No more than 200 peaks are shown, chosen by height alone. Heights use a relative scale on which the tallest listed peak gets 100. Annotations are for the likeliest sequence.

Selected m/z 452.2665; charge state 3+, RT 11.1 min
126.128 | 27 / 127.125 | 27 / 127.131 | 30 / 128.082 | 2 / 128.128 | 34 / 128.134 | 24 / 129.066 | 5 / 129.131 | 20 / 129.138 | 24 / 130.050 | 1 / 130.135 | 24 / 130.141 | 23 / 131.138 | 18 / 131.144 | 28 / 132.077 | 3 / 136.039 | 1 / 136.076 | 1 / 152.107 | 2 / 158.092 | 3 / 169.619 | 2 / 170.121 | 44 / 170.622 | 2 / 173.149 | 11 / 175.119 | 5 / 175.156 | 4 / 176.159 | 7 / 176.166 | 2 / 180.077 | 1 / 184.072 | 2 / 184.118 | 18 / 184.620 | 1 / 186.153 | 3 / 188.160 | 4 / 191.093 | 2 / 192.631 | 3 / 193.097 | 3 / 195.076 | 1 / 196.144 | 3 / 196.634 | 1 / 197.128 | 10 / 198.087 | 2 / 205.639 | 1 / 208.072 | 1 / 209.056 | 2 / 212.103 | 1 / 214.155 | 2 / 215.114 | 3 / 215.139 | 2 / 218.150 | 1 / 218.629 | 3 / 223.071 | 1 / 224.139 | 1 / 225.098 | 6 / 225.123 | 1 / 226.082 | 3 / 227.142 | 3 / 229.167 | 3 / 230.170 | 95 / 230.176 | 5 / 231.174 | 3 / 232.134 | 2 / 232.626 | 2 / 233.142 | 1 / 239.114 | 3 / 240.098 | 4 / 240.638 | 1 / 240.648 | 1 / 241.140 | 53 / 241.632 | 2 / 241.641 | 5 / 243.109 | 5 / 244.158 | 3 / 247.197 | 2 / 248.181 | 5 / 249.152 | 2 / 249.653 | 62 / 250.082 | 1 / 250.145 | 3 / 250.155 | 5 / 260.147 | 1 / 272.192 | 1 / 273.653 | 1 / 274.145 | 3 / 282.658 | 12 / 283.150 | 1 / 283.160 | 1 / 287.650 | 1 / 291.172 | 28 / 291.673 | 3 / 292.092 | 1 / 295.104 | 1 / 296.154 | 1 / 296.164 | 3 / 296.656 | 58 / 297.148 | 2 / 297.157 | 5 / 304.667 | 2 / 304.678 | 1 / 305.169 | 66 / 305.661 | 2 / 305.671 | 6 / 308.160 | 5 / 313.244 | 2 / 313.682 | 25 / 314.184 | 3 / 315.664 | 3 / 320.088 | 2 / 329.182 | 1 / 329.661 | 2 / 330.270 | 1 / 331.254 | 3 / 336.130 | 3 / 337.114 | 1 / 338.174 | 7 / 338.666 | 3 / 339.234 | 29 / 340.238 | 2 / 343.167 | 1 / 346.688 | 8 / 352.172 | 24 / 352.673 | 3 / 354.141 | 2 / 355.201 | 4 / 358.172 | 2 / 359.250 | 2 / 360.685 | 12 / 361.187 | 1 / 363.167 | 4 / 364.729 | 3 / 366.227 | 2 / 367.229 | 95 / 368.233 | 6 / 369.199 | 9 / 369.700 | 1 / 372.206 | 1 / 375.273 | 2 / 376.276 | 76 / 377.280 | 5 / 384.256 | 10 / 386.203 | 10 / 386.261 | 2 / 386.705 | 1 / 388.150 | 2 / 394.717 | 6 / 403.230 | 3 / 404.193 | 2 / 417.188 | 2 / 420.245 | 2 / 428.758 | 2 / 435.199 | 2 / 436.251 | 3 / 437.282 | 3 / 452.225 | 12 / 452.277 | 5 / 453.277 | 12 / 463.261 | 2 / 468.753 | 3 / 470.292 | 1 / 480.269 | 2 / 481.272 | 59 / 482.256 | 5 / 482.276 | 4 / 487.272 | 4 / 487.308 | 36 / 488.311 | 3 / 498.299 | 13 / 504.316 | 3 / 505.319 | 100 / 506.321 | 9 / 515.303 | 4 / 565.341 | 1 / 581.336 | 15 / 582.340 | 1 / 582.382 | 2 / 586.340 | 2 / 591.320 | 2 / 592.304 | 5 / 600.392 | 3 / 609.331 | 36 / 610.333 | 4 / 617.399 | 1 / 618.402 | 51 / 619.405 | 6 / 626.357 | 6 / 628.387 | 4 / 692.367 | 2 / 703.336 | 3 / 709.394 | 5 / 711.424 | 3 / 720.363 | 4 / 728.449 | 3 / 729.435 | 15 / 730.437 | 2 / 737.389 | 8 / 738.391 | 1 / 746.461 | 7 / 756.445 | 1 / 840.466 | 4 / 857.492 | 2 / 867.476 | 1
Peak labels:
126.128,reporter ion
127.125,reporter ion
127.131,reporter ion
128.128,reporter ion
128.134,reporter ion
129.131,reporter ion
129.138,reporter ion
130.135,reporter ion
130.141,reporter ion
131.138,reporter ion
131.144,reporter ion
184.118,b1++
184.620,b1++ isotope
215.114,internal NQ-CO
230.170,tag ion
231.174,tag ion isotope
232.134,b2-H2O++
232.626,b2-NH3++
241.140,b2++
241.641,b2++ isotope
243.109,internal NQ
244.158,y2-H2O++
296.164,b3-H2O++
296.656,b3-NH3++
297.157,b3-NH3++ isotope
305.169,b3++
305.671,b3++ isotope
339.234,a1
340.238,a1 isotope
359.250,y1-NH3
360.685,b4-NH3++
361.187,b4-NH3++ isotope
364.729,y4-H2O++
367.229,b1
368.233,b1 isotope
369.199,b4++
369.700,b4++ isotope
376.276,y1
377.280,y1 isotope
428.758,y5-H2O++
463.261,b2-H2O
481.272,b2
482.276,b2 isotope
487.308,y2-H2O
488.311,y2-H2O isotope
505.319,y2
506.321,y2 isotope
581.336,a3
582.340,a3 isotope
591.320,b3-H2O
592.304,b3-NH3
600.392,y3-H2O
609.331,b3
610.333,b3 isotope
618.402,y3
619.405,y3 isotope
709.394,a4
720.363,b4-NH3
728.449,y4-H2O
729.435,y4-NH3
730.437,y4-NH3 isotope
737.389,b4
738.391,b4 isotope
746.461,y4
857.492,y5-NH3
Candidate peptides:
* (tmt)-HNQQLEK(tmt): 99%
Chemical formula: C53[13C]8H101N15[15N]2O17
From protein: ERC protein 2 (Erc2, Q8K3M6)
Position in protein: 770-776
Organism: Rattus norvegicus

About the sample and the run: Taxon: Rattus norvegicus. Experimental condition: material: whole brain. Enzyme: trypsin. Fragmentation was carried out by HCD, with Orbitrap Fusion as the instrument.